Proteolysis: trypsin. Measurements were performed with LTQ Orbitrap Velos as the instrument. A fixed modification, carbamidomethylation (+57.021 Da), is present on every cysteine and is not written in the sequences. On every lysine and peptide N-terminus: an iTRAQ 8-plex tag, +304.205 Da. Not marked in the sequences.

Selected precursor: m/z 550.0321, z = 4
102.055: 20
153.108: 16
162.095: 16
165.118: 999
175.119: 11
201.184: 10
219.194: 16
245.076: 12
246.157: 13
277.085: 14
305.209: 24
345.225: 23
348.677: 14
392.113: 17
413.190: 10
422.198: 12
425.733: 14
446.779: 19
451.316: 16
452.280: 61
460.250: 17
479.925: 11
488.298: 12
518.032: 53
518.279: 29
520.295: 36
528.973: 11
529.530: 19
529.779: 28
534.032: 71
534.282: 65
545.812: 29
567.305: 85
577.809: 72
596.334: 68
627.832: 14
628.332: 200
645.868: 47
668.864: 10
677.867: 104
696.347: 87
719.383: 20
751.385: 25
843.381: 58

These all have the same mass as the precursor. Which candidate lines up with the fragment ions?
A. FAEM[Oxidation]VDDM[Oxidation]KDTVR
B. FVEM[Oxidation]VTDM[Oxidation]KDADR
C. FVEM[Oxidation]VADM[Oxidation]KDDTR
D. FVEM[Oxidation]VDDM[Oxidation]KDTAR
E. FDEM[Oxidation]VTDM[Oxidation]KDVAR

Answer: E

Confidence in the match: 99%
Peaks accounted for: 175.119 is y1, 246.157 is y2, 345.225 is y3, 460.250 is y4, 446.779 is y5++, 520.295 is y6++, 577.809 is y7++, 628.332 is y8++, 677.867 is y9++, 751.385 is y10++, 452.280 is b1, 567.305 is b2, 696.347 is b3, 843.381 is b4, 488.298 is y6-CH4SO++, 545.812 is y7-CH4SO++, 596.334 is y8-CH4SO++, 645.868 is y9-CH4SO++, 668.864 is y9-H2O++, 719.383 is y10-CH4SO++, 534.032 is prec-CH4SO++++, 392.113 is internal DEM[Oxidation], 102.055 is E immonium, 305.209 is whole tag, 534.282 is prec-CH4SO++++ isotope